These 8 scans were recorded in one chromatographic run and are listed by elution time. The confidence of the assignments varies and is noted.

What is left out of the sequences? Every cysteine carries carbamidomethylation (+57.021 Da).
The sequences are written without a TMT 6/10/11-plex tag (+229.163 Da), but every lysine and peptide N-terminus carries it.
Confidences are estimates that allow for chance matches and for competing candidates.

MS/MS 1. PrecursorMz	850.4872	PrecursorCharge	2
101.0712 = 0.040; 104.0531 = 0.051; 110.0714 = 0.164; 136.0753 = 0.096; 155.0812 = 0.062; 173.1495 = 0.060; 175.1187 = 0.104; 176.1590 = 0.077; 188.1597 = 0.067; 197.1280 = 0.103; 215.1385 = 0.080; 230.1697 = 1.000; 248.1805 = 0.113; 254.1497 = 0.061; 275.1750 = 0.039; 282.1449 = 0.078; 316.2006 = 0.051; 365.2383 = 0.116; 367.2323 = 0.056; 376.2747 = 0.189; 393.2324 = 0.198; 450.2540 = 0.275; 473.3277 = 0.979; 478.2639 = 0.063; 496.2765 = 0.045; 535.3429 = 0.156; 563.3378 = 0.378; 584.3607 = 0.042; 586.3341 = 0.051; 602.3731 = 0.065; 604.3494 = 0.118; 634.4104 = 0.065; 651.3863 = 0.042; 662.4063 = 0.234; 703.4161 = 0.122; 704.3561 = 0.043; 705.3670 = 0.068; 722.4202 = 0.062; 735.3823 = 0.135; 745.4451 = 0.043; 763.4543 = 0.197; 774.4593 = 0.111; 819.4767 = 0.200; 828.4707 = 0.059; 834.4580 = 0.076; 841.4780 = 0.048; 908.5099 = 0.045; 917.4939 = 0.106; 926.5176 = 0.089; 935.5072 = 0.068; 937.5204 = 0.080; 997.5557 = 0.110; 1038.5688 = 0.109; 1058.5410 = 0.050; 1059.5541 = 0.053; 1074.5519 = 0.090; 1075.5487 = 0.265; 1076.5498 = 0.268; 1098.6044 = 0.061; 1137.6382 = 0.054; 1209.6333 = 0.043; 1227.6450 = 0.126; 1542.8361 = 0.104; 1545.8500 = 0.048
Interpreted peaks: 230.17 cleaved tag | 473.33 y2+ | 563.34 b3+ | 450.25 b2+ | 662.41 b4+ | 393.23 b1+ | 763.45 b5+ | 376.27 y1+ | 535.34 a3+ | 1227.65 b9+ | 703.42 y4+ | 365.24 a1+ | 774.46 y5+ | 997.56 b7+ | 1038.57 y7+ | 136.08 Y immonium | 926.52 b6+ | 937.52 y6+ | 602.37 y3+ | 634.41 a4+ | 1098.60 b8+ | 1137.64 y8+ | 841.48 precursor-H2O++ | 908.51 b6-H2O+ | 745.45 b5-H2O+ | 1209.63 b9-H2O+ | 584.36 y3-H2O+
Sequence: YGLVTYATEPK (firm)
Modified residues: only the fixed ones
Formula: C74[13C]8H128N14[15N]2O22
Calculated mass: 1698.9598 Da
Mass error: +0.0 ppm
Taxon: Bos taurus

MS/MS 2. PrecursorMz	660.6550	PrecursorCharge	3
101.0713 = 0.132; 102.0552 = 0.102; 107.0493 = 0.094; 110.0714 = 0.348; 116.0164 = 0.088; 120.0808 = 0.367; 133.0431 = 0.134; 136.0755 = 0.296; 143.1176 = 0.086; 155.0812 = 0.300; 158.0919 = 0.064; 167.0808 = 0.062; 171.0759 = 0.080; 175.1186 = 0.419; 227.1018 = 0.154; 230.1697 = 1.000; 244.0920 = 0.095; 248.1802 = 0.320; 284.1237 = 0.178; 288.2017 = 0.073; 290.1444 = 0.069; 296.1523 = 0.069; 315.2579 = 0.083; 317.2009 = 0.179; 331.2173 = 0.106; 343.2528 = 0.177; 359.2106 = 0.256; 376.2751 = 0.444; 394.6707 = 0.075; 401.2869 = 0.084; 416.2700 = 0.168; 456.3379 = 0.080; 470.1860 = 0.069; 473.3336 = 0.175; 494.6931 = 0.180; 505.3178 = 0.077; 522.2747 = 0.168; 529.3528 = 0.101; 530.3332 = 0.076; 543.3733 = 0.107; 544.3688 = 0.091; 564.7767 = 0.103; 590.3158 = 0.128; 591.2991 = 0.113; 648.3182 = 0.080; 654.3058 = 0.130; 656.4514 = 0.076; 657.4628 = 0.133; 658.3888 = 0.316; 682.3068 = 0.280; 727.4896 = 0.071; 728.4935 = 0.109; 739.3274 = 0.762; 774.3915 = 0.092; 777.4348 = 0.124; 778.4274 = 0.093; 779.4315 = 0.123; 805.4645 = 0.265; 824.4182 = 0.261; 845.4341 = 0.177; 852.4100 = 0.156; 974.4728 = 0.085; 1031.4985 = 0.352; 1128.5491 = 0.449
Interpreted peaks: 230.17 cleaved tag | 739.33 b4+ | 1128.55 y10+ | 175.12 y1+ | 1031.50 y9+ | 136.08 Y immonium | 682.31 b3+ | 824.42 a5+ | 359.21 b1+ | 284.12 int. PGE | 845.43 y7+ | 522.27 b2+ | 852.41 b5+ | 133.04 C(cam) immonium | 654.31 a3+ | 331.22 a1+ | 564.78 y10++ | 102.06 E immonium | 774.39 y6+ | 974.47 y8+ | 401.29 y3+ | 530.33 y4+ | 288.20 y2+ | 470.19 int. PGEAD | 158.09 y1-NH3+
Sequence: EYCGIPGEADEELLR (firm)
Modified residues: only the fixed ones
Formula: C82[13C]4H135N20[15N]O30S
Calculated mass: 1978.9509 Da
Mass error: -3.9 ppm

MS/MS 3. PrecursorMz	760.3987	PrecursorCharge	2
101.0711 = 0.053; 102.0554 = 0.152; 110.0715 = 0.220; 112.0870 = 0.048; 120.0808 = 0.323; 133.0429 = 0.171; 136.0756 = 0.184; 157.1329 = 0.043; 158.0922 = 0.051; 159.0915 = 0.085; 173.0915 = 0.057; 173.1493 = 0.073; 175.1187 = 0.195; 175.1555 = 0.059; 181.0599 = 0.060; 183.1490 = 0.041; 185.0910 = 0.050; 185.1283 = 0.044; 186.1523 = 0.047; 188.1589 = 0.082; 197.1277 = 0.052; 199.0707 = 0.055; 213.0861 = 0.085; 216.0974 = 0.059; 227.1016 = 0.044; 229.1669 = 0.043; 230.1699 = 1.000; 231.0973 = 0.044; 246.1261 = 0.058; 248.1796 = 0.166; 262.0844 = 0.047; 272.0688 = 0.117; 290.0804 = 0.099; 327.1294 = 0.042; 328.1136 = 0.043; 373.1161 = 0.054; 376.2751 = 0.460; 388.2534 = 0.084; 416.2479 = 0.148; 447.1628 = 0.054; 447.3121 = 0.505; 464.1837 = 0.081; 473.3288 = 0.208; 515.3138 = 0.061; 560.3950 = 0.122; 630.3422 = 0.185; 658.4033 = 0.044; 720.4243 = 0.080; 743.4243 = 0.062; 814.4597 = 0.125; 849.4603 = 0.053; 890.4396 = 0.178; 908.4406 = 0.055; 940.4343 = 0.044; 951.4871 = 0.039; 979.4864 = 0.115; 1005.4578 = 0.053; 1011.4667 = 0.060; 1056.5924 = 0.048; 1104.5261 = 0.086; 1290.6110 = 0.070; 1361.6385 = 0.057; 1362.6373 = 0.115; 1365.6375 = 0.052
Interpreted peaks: 230.17 cleaved tag | 175.12 y1+ | 630.34 b3+ | 890.44 y7+ | 133.04 C(cam) immonium | 102.06 E immonium | 416.25 b1+ | 814.46 b5+ | 1104.53 y9+ | 159.09 W immonium | 388.25 a1+ | 464.18 y3+ | 743.42 b4+ | 515.31 b2+ | 447.16 y3-NH3+ | 1005.46 y8+ | 158.09 y1-NH3+ | 112.09 R-NH3 immonium | 1056.59 b7+
Sequence: WVDIALECER (good)
Modified residues: only the fixed ones
Formula: C64[13C]4H107N16[15N]O20S
Calculated mass: 1518.7704 Da
Mass error: +8.2 ppm

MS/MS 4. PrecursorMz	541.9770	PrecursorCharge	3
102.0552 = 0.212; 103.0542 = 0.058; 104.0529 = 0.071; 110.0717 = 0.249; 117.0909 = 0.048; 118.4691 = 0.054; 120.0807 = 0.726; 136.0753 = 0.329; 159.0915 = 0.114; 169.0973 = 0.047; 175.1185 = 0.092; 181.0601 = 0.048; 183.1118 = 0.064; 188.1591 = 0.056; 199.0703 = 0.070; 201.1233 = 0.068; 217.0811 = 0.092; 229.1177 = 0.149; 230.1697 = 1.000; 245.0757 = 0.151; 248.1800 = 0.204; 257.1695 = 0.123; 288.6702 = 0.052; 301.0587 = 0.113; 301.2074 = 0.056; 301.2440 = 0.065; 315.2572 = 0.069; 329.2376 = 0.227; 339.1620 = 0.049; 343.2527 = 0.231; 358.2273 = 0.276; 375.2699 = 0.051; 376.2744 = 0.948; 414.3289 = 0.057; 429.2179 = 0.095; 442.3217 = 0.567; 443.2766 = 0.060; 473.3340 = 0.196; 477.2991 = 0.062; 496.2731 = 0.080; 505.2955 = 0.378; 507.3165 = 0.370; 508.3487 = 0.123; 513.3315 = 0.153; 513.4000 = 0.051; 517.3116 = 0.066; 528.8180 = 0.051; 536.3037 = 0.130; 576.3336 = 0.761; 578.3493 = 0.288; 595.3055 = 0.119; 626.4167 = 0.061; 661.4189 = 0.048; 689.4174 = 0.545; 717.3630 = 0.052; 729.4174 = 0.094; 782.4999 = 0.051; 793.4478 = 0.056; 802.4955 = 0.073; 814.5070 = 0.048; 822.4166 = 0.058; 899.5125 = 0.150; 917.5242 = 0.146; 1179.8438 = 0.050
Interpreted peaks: 230.17 cleaved tag | 376.27 y1+ | 576.33 b3+ | 120.08 F immonium | 689.42 b4+ | 505.30 b2+ | 507.32 y2+ | 578.35 y3+ | 358.23 b1+ | 102.06 E immonium | 245.08 int. DE | 899.51 b6-H2O+ | 229.12 int. LD | 917.52 b6+ | 536.30 precursor-NH3+++ | 217.08 int. DE-CO | 802.50 b5+ | 104.05 M immonium | 201.12 int. LD-CO | 477.30 a2+ | 822.42 y5+ | 661.42 a4+
Sequence: QFAILDEAMK (firm)
Modified residues: only the fixed ones
Formula: C68[13C]8H124N14[15N]2O20S
Calculated mass: 1622.9108 Da
Mass error: -1.0 ppm
Taxon: Bos taurus

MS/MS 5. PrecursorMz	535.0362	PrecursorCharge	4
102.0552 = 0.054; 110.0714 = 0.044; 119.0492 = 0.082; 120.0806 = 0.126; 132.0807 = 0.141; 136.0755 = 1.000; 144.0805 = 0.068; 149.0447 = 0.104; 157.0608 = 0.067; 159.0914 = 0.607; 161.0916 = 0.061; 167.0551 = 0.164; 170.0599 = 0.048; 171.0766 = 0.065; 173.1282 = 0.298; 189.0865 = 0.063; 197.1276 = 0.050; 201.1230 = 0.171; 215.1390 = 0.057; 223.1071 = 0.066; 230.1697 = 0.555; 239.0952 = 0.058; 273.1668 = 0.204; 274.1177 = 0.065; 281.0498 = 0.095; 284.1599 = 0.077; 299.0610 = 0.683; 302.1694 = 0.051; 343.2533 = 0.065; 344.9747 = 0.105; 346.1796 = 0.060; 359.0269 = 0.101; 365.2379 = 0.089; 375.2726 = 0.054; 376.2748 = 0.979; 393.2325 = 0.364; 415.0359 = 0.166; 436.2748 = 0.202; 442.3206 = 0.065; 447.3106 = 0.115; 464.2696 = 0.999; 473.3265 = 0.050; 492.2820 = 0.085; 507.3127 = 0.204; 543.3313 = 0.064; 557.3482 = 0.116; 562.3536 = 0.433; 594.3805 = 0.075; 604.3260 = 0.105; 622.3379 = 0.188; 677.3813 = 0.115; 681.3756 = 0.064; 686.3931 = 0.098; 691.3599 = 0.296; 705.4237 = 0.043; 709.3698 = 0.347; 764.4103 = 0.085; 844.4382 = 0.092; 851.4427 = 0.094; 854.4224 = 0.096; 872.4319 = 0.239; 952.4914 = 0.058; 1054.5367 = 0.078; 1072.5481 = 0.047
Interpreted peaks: 136.08 Y immonium | 464.27 b2+ | 376.27 y1+ | 159.09 W immonium | 230.17 cleaved tag | 562.35 y2+ | 393.23 b1+ | 709.37 b5+ | 173.13 int. LS-CO | 691.36 b5-H2O+ | 872.43 b6+ | 273.17 y2-NH3++ | 507.31 a3+ | 436.27 a2+ | 622.34 b4+ | 201.12 int. LS | 677.38 y3+ | 604.33 b4-H2O+ | 854.42 b6-H2O+ | 851.44 y5+ | 844.44 a6+ | 365.24 a1+ | 764.41 y4+ | 1054.54 b8-H2O+ | 284.16 int. SLT-H2O | 171.08 int. TS-H2O | 681.38 a5+ | 189.09 int. TS | 161.09 int. TS-CO | 952.49 y6+ | 215.14 int. LT | 302.17 int. SLT | 197.13 int. LT-H2O | 1072.55 b8+
Sequence: YAASSYLSLTSSDWK (firm)
Modified residues: only the fixed ones
Formula: C92[13C]8H151N19[15N]2O30
Calculated mass: 2136.1145 Da
Mass error: +0.6 ppm

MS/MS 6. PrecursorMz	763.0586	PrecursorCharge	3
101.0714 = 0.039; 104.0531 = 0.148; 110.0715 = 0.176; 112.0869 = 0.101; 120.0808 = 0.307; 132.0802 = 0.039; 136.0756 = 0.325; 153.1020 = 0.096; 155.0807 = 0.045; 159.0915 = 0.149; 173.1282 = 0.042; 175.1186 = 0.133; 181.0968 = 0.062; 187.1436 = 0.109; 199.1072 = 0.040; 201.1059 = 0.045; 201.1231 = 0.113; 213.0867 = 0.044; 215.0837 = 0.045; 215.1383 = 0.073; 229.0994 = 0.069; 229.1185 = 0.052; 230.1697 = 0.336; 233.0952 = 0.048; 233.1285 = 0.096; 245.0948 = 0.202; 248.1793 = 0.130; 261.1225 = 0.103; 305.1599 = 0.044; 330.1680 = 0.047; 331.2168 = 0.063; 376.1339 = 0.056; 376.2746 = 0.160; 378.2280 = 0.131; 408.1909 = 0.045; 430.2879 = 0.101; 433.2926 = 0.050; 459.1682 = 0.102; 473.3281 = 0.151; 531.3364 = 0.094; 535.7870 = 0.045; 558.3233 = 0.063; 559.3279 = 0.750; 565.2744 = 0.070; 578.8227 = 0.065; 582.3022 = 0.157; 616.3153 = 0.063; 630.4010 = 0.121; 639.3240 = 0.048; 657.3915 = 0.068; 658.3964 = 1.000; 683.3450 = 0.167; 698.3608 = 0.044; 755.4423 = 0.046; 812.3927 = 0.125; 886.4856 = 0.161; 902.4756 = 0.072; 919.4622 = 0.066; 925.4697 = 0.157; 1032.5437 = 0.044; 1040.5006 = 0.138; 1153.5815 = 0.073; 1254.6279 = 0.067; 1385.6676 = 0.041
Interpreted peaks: 658.40 b4+ | 559.33 b3+ | 230.17 cleaved tag | 136.08 Y immonium | 120.08 F immonium | 245.09 int. PM(ox) | 683.35 y5+ | 925.47 y7+ | 582.30 y4+ | 104.05 M immonium | 1040.50 y8+ | 175.12 y1+ | 812.39 y6+ | 630.40 a4+ | 201.12 int. VE-CO | 187.14 int. TL-CO | 261.12 int. PY | 112.09 R-NH3 immonium | 430.29 b2+ | 233.13 int. PY-CO | 531.34 a3+ | 215.14 int. TL | 1153.58 y9+ | 902.48 b6+ | 565.27 y4-NH3+ | 1254.63 y10+ | 331.22 b1+ | 181.10 int. TP-H2O | 376.13 int. PM(ox)M | 229.12 int. VE | 233.10 int. MT | 755.44 b5+ | 408.19 int. PYF | 215.08 int. MT-H2O | 305.16 y2-NH3+ | 1385.67 y11+ | 199.11 int. TP
Sequence: TVEVPM(ox)MTLDLETPYFR (tentative); or TVEVPMM(ox)TLDLETPYFR (tentative)
The peaks do not settle the modification site.

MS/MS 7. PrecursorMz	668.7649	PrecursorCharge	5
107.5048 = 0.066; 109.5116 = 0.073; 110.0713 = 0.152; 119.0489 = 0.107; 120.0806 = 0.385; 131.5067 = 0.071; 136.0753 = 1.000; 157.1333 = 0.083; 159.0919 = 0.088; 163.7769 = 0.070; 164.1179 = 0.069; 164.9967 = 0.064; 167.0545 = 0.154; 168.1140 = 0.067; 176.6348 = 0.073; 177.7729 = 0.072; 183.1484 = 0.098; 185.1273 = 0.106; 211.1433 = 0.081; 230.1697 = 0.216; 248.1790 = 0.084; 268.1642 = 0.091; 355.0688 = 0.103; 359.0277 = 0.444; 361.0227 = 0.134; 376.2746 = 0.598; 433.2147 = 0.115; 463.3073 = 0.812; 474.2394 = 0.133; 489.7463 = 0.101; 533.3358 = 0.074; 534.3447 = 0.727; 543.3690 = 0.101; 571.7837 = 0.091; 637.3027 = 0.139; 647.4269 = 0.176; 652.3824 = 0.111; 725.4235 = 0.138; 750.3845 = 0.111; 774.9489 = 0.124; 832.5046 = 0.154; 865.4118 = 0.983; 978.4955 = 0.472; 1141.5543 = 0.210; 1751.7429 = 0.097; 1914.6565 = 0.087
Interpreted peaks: 136.08 Y immonium | 865.41 b5+ | 463.31 y2+ | 534.34 y3+ | 376.27 y1+ | 978.50 b6+ | 120.08 F immonium | 230.17 cleaved tag | 1141.55 b7+ | 647.43 y4+ | 832.50 y6+ | 637.30 b3+ | 474.24 b2+ | 750.38 b4+ | 185.13 int. AL | 183.15 int. PL-CO | 268.16 int. GPL | 157.13 int. AL-CO | 211.14 int. PL
Sequence: EDYLDIYVFGVGPLVNQENINALASK (good)
Modified residues: only the fixed ones
Formula: C147[13C]8H241N33[15N]2O46
Calculated mass: 3338.7804 Da
Mass error: +2.3 ppm
Taxon: Bos taurus

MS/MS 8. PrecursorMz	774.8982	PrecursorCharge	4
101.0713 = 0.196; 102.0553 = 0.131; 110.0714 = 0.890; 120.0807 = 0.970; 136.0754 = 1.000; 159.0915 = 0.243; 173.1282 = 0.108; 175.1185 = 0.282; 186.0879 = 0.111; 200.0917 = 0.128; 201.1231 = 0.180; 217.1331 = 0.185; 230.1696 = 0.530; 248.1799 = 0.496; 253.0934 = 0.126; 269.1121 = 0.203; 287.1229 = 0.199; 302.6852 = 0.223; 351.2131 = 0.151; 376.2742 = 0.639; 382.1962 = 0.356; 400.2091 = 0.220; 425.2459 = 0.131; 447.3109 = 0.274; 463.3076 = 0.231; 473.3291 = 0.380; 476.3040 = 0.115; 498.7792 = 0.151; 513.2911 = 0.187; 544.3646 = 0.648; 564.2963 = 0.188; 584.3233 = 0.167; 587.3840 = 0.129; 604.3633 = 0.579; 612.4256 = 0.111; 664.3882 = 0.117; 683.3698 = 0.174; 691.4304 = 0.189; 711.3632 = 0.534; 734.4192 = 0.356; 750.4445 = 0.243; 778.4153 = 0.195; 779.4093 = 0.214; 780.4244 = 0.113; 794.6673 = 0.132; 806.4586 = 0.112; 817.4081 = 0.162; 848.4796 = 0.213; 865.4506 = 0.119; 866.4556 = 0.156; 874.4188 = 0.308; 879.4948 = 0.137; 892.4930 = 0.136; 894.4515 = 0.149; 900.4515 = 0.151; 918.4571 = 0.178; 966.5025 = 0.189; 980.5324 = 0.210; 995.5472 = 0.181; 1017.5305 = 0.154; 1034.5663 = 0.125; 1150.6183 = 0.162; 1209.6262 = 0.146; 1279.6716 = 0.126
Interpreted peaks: 136.08 Y immonium | 120.08 F immonium | 711.36 b5+ | 230.17 cleaved tag | 874.42 b6+ | 175.12 y1+ | 750.44 y6+ | 980.53 y8+ | 101.07 Q immonium | 564.30 b4+ | 683.37 a5+ | 1150.62 y10+ | 879.49 y7+ | 102.06 E immonium | 587.38 y5+ | 1279.67 y11+ | 780.42 y14-H2O++
Sequence: YGGGFYSTQDTINAIEGLTEYSLLVR (good)
Modified residues: only the fixed ones
Formula: C137[13C]4H215N32[15N]O45
Calculated mass: 3095.5654 Da
Mass error: -0.6 ppm
Taxon: Bos taurus

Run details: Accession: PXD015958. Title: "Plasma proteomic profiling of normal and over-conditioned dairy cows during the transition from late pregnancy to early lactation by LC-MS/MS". The biological source of the sample is Bos taurus. The study asks how the plasma proteome of dairy cows changes during the transition from late pregnancy to early lactation, and whether it differs between over-conditioned (high body condition score) and normal cows. Plasma from 5 cows per group at days -49, +7 and +21 relative to calving was measured by TMT 10plex quantitative proteomics, with a pooled internal standard in each plex. Conditions of this sample: strain: Holstein; material: blood plasma. Proteolysis was carried out with trypsin. Source instrument: Q Exactive Plus.